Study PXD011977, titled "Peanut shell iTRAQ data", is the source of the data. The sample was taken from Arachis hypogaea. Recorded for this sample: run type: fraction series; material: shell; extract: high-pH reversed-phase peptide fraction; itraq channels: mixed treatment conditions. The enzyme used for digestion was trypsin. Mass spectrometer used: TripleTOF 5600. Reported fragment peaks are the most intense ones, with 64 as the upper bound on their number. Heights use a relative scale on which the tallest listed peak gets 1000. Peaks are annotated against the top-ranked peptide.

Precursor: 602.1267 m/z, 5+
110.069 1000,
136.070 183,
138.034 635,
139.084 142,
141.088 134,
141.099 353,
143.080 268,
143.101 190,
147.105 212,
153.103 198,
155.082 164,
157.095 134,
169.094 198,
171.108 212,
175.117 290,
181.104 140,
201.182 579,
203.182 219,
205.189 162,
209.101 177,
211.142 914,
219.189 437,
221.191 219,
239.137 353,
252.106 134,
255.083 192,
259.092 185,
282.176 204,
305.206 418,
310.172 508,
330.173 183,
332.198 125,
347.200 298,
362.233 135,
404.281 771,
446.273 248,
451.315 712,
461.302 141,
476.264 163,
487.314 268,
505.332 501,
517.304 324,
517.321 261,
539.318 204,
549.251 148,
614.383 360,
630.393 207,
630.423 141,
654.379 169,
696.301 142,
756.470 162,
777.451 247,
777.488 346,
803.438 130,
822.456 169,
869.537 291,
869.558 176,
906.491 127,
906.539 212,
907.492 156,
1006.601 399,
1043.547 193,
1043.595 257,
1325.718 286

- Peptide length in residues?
  The peptide has 26 residues.

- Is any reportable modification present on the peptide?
  Yes; an iTRAQ 8-plex tag on the N-terminus.

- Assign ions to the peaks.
  175.117 (y(1) +R); 347.200 (y(3) +AT); 446.273 (y(4) +V); 517.304 (y(5) +A); 630.393 (y(6) +I); 777.451 (y(7) +F); 906.491 (y(8) +E); 1043.547 (y(9) +H); 1325.718 (y(12) +PAN); 404.281 (b(1) +[+304.2054]-V); 505.332 (b(2) +T); 756.470 (b(5) +PPG); 869.537 (b(6) +L); 1006.601 (b(7) +H); 539.318 (b(8)(2+) +A); 330.173 (y(3)-NH3); 487.314 (b(2)-H2O); 654.379 (b(10)-H2O(2+)); 332.198 (FIA internal); 476.264 (PGLHA internal); 110.069 (immonium H)

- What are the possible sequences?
    [+304.2054]-VTPPGLHAFTPATSPANHEFIAVATR, probability 0.99

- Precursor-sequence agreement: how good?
  Computed m/z 602.1279, giving -2.0 ppm error.

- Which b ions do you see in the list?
  b1, b2, b5, b6, b7 and b8.

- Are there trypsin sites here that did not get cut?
  None were missed.

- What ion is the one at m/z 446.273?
  The peak at m/z 446.273 is assigned to y(4), which represents the last 4 residues (VATR), charge 1+.